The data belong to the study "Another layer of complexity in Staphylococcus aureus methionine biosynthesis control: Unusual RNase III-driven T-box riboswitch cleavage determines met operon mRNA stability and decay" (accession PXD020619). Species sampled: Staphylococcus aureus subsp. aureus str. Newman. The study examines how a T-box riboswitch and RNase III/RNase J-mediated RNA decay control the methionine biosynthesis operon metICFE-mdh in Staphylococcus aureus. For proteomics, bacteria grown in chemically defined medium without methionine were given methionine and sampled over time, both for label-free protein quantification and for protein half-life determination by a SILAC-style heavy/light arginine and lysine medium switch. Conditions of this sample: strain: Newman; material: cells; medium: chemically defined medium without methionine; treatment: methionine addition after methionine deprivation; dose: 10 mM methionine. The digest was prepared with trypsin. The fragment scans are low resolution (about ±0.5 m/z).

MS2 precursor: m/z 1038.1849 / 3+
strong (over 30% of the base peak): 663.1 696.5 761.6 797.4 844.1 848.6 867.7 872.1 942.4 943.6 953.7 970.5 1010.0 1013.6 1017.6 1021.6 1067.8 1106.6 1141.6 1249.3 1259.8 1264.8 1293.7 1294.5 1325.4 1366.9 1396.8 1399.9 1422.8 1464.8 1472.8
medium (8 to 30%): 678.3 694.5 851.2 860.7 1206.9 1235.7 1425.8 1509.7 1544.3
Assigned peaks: b26-H2O(2+) (1206.9)
Leading candidate: TADYIIDLGPEGGSGGGTIVATGTPEDIAQTK[Label:13C(6)15N(2)] [30%]
Measured neutral mass: 3111.533 Da